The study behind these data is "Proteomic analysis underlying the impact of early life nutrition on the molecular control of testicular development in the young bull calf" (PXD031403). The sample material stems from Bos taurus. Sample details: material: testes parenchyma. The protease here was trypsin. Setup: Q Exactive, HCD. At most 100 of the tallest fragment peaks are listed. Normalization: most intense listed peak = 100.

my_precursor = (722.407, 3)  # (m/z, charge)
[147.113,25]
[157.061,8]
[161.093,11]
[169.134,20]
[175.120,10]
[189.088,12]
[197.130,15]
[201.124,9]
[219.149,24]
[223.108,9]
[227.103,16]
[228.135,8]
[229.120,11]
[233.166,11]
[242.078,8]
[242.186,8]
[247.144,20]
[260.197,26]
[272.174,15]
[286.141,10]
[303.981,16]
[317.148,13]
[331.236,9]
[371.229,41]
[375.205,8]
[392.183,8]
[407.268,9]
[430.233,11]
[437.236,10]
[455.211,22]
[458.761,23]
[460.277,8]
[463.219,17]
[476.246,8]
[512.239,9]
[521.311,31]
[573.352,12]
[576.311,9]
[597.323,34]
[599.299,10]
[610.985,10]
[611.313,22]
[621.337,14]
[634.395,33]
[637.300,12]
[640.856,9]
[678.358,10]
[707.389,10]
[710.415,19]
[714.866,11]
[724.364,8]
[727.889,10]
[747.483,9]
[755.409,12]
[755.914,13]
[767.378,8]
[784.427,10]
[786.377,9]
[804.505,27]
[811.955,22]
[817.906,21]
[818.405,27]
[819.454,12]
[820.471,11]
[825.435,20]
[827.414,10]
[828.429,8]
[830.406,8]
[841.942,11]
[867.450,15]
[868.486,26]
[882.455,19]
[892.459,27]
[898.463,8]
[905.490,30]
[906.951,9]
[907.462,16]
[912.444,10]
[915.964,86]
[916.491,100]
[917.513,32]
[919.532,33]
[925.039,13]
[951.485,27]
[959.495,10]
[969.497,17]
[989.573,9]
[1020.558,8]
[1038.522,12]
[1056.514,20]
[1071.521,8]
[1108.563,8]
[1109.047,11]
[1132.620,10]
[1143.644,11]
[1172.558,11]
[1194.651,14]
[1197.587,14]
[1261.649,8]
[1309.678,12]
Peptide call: TSQLLLTGAHGAVPPAYEVLK
Confidence: good
Molecular formula: C99H161N25O29; Cleavages seen: 11 of 20; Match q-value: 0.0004; Precursor neutral mass: 2164.199 Da; Order not fixed by the main ion series: T1-S2, T7-A9, G11-V13, P15-V19
Fragment annotation: 147.113 (y(1)+); 260.197 (y(2)+); 819.454 (y(7)+); 458.761 (y(8)++); 1143.644 (y(11)+); 640.856 (y(12)++); 755.409 (y(15)++); 811.955 (y(16)++); 868.486 (y(17)++); 925.039 (y(18)++); 189.088 (b(2)+); 317.148 (b(3)+); 430.233 (b(4)+); 242.186 (y(2)-H2O+); 1132.620 (b(12)-H2O+); 161.093 (a(2)+); 755.914 (y(15)++ M+1)